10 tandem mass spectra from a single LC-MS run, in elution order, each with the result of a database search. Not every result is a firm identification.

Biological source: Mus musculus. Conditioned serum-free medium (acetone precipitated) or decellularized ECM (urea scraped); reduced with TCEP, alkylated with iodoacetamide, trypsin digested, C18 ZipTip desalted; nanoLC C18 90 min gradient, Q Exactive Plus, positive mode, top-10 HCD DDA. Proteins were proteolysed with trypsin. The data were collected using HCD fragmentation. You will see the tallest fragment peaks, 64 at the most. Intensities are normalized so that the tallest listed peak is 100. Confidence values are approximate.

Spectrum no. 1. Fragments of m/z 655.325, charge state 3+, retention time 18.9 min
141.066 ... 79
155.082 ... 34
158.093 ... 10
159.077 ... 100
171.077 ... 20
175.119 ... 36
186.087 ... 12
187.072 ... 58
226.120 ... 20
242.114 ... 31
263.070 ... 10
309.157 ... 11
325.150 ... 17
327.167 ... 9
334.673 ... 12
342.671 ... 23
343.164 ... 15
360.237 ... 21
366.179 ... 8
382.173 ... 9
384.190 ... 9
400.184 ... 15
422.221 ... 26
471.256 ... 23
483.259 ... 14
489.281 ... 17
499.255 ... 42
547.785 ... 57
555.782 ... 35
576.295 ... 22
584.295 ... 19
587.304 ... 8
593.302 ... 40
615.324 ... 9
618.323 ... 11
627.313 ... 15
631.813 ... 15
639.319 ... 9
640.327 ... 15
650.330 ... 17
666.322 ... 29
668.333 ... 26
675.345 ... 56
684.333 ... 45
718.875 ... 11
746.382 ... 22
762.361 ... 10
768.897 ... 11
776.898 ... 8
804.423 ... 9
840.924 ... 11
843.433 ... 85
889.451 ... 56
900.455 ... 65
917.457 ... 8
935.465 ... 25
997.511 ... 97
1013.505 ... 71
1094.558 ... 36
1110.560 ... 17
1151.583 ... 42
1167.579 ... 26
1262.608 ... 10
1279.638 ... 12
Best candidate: GEP[+15.9949]GATGVQGPPGPAGEEGKR (uncertain)
Neutral mass: 1962.953 Da
Labelled peaks: internal GP at 155.08, y1-NH3 at 158.09, a2 at 159.08, internal P[+15.9949]G at 171.08, y1 at 175.12, internal QG at 186.09, b2 at 187.07, internal GPA at 226.12, internal P[+15.9949]GA at 242.11, internal GPPG at 309.16, internal P[+15.9949]GAT at 343.16, y3 at 360.24, internal P[+15.9949]GATG at 400.18, y8(2+) at 422.22, y4 at 489.28, y10(2+) at 499.26, y11(2+) at 547.79, y12(2+) at 576.30, y19(3+) at 593.30, y5 at 618.32, y13-NH3(2+) at 631.81, y13(2+) at 640.33, y6 at 675.35, y7 at 746.38, y16(2+) at 768.90, y8 at 843.43, y19(2+) at 889.45, y9 at 900.46, y10 at 997.51, y11 at 1094.56, y12 at 1151.58, y13-NH3 at 1262.61, y13 at 1279.64

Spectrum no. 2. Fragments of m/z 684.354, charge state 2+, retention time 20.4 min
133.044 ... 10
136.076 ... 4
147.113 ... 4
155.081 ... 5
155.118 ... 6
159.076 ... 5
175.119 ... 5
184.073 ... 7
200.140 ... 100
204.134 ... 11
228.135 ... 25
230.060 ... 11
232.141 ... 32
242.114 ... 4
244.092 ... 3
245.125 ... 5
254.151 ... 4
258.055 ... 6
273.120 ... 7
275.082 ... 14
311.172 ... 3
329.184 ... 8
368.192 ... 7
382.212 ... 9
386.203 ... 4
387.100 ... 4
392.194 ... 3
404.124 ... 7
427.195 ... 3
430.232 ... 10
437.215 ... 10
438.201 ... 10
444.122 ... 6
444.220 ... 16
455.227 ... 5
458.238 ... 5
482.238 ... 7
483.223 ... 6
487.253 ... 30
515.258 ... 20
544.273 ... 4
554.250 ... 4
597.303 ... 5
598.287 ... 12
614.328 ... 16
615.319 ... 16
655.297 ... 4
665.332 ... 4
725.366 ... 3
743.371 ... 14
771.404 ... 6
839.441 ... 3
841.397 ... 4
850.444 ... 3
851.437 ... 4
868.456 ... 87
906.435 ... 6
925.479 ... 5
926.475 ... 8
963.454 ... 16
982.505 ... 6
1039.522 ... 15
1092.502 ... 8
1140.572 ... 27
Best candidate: [+57.0215]-GLTGNPGVQGPEGK (uncertain)
Neutral mass: 1366.693 Da
Labelled peaks: y1 at 147.11, internal PG at 155.08, internal TG at 159.08, a2 at 200.14, y2 at 204.13, b2 at 228.14, internal PGV at 254.15, internal TGN at 273.12, b3-H2O at 311.17, b3 at 329.18, b4-H2O at 368.19, internal PGVQ at 382.21, b4 at 386.20, y4 at 430.23, b5-H2O at 482.24, b5-NH3 at 483.22, y5 at 487.25, b6 at 597.30, y6-NH3 at 598.29, y6 at 615.32, y8 at 771.40, y9-H2O at 850.44, y9-NH3 at 851.44, y9 at 868.46, y10 at 982.51, y11 at 1039.52, y12 at 1140.57

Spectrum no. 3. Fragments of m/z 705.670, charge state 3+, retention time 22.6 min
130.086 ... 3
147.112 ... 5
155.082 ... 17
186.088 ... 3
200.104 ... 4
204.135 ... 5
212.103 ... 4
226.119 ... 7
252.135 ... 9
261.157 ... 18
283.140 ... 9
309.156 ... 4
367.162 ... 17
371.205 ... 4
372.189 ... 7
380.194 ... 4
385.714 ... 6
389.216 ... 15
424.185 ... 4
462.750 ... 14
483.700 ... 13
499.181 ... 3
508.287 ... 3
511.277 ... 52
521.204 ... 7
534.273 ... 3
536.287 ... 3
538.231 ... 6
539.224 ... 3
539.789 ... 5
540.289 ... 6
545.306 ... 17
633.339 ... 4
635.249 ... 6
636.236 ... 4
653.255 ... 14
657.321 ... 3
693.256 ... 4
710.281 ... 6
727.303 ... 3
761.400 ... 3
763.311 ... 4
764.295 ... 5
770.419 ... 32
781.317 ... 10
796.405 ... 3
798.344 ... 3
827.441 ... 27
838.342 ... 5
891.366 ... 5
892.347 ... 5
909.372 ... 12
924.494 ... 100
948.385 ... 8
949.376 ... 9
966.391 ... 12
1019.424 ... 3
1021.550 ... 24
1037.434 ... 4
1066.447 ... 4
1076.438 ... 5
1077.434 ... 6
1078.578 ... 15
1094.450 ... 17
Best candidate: GAPGPDGNN[+0.9840]GAQGPPGPQGVQGGK (probable); else GAPGPDGN[+0.9840]NGAQGPPGPQGVQGGK (outside chance)
The site of the modification is ambiguous.
Formula: C87H135N29O33
Monoisotopic mass: 2113.9777 Da
Protein: Collagen alpha-2(I) chain (Col1a2, Q01149)
Residues: 526-549
Neutral mass: 2113.988 Da
Labelled peaks under the best match: y1-NH3 at 130.09, y1 at 147.11, internal PG at 155.08, internal QG at 186.09, internal AQ at 200.10, y2 at 204.14, b3 at 226.12, internal PGP at 252.14, y3 at 261.16, b4 at 283.14, internal GPPG at 309.16, internal PGPD at 367.16, y4-H2O at 371.21, y4-NH3 at 372.19, b5 at 380.19, y8(2+) at 385.71, y4 at 389.22, internal PGPDG at 424.19, y10(2+) at 462.75, internal PDGNN[+0.9840] at 499.18, y11(2+) at 511.28, internal PGPQGV at 536.29, internal PGPDGN at 538.23, y12(2+) at 539.79, y12(2+) isotope at 540.29, y6 at 545.31, b9-H2O at 763.31, b9-NH3 at 764.30, y8 at 770.42, b9 at 781.32, y9 at 827.44, b10 at 838.34, b11-H2O at 891.37, b11-NH3 at 892.35, b11 at 909.37, y10 at 924.49, b12-H2O at 1019.42, y11 at 1021.55, b12 at 1037.43, b13-H2O at 1076.44, b13-NH3 at 1077.43, y12 at 1078.58, b13 at 1094.45

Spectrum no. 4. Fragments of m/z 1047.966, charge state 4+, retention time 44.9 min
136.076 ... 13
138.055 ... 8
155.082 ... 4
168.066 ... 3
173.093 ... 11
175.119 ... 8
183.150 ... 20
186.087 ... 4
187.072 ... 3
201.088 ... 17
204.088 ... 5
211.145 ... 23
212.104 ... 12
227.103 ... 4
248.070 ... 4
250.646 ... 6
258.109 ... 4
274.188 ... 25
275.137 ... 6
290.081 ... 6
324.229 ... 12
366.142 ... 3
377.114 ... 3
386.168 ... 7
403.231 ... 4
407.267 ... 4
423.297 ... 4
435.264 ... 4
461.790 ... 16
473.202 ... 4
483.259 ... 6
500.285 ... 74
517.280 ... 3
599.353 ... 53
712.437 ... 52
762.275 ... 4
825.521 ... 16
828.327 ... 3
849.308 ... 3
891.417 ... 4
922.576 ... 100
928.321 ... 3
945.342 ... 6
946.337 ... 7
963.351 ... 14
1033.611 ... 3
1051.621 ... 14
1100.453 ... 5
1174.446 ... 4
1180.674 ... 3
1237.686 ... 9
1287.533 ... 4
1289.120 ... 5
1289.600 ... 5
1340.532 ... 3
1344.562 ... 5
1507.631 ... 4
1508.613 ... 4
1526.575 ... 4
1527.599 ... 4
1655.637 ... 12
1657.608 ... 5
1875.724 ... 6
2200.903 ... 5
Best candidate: no peptide assigned
Neutral mass: 4187.835 Da

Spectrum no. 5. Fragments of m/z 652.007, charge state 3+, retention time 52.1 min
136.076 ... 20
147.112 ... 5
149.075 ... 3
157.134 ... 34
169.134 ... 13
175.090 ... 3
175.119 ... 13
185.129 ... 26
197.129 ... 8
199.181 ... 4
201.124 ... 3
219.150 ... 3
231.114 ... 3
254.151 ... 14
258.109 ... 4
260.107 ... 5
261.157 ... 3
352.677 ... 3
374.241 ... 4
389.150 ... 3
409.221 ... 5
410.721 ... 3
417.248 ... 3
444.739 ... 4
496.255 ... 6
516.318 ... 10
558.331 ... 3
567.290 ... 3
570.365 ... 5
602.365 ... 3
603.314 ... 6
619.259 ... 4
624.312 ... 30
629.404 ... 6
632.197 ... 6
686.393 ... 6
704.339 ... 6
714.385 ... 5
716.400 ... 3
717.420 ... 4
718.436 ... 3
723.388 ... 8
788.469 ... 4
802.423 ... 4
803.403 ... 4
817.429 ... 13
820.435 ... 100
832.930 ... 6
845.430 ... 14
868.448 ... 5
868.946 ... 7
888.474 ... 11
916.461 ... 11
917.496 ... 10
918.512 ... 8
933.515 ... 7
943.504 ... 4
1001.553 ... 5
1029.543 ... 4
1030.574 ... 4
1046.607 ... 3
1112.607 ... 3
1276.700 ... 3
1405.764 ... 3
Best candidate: LAMQEFM[+57.0215]ILPVGASSFR (outside chance); else [+57.0215]-LAMQEFMILPVGASSFR (outside chance); else LAMQE[+57.0215]FMILPVGASSFR (outside chance); else LAM[+57.0215]QEFMILPVGASSFR (outside chance)
The site of the modification is ambiguous.
Neutral mass: 1952.999 Da
Labelled peaks under the best match: a2 at 157.13, internal PV-CO at 169.13, y1 at 175.12, b2 at 185.13, internal PV at 197.13, internal PVG at 254.15, internal QE at 258.11, internal MQ at 260.11, internal MQE at 389.15, y3 at 409.22, y8(2+) at 410.72, y4 at 496.26, y5 at 567.29, y6 at 624.31, y7 at 723.39, y8-H2O at 802.42, y8-NH3 at 803.40, y8 at 820.44, y9 at 933.52, y10 at 1046.61

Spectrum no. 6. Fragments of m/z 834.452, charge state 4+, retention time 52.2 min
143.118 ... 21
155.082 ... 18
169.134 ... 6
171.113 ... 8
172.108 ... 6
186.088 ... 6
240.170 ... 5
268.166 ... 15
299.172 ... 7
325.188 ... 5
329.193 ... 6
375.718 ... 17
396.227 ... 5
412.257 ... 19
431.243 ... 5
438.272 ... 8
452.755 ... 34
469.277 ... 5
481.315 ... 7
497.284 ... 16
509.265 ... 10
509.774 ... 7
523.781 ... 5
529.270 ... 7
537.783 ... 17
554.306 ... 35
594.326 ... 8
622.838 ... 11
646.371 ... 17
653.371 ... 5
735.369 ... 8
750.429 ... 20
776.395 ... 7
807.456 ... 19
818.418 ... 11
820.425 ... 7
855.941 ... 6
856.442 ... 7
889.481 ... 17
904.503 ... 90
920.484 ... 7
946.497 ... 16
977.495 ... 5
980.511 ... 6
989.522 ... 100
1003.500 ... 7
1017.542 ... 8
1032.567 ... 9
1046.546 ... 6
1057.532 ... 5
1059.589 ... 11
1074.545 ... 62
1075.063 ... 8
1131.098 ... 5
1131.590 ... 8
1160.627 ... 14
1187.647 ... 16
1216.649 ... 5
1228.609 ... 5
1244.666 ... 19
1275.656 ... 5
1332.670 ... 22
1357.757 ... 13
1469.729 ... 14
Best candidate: not identified
Neutral mass: 3333.779 Da

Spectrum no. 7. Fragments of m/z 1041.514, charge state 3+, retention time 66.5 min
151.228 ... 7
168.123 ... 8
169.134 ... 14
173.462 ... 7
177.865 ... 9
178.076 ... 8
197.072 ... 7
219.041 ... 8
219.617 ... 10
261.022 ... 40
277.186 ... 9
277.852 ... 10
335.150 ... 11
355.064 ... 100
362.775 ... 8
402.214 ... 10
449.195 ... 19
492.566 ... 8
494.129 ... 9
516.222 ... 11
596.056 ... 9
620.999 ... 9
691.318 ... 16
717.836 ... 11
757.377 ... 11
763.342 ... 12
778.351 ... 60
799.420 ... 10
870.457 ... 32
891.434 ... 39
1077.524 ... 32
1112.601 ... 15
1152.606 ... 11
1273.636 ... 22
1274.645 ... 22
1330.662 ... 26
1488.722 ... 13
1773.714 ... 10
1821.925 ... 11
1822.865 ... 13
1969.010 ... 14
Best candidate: VLGC[+57.0215]GGALAAPGGAFFGEGTGPVWLSELNC[+57.0215]R picked at isotope +2 (probable)
Formula: C138H210N38O41S2
Monoisotopic mass: 3119.4957 Da
Protein: Soluble scavenger receptor cysteine-rich domain-containing protein SSC5D (Ssc5d, Q8BV57)
Residues: 60-90
Neutral mass: 3121.520 Da (M+2 peak)
Labelled peaks: y2 at 335.15, y3 at 449.20, y5 at 691.32, y6 at 778.35, b9 at 799.42, b10 at 870.46, y7 at 891.43, y8 at 1077.52, y10 at 1273.64, y10 isotope at 1274.65, y11 at 1330.66, y13 at 1488.72

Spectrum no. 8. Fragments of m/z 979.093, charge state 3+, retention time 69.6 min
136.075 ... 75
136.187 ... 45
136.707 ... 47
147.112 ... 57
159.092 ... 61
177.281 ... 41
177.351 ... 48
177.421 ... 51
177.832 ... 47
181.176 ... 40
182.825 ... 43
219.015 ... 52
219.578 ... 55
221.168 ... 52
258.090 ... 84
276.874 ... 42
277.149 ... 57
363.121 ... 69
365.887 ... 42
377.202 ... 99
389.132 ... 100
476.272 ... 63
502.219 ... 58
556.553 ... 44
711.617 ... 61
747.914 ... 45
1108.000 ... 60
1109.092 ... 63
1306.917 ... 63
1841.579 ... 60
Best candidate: C[+57.0215]PMIPC[+57.0215]YISSPDEC[+57.0215]LWM[+15.9949]DWVTEK picked at isotope +2 (favoured)
Neutral mass: 2934.257 Da (M+2 peak)
Labelled peaks: imm(Y) at 136.08, y1 at 147.11, imm(W) at 159.09, b2 at 258.09, y3 at 377.20, b3 at 389.13, y4 at 476.27, b4 at 502.22

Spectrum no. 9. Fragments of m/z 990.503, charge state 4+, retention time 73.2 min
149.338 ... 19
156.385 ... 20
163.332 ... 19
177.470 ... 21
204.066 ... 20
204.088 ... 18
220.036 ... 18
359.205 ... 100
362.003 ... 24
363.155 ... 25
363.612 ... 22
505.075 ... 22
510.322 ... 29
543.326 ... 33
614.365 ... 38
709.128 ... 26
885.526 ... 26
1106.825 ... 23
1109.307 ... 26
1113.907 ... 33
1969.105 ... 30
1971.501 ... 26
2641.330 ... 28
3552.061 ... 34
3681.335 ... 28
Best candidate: VTEELWQAALATLNPNPTDSC[+57.0215]PLYLNC[+57.0215]ATVAALPSR picked at isotope +2 (uncertain)
Neutral mass: 3957.983 Da (M+2 peak)
Labelled peaks: y3 at 359.21, y5 at 543.33, y6 at 614.37, y9 at 885.53

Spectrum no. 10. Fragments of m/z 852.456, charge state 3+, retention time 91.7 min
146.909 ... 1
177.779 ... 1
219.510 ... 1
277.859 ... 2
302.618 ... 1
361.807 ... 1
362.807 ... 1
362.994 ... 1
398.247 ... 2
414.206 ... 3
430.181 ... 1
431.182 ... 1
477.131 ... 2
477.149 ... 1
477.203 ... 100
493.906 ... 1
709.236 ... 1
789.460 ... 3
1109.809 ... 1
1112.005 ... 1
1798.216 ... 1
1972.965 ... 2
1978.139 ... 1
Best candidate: unknown
Neutral mass: 2554.346 Da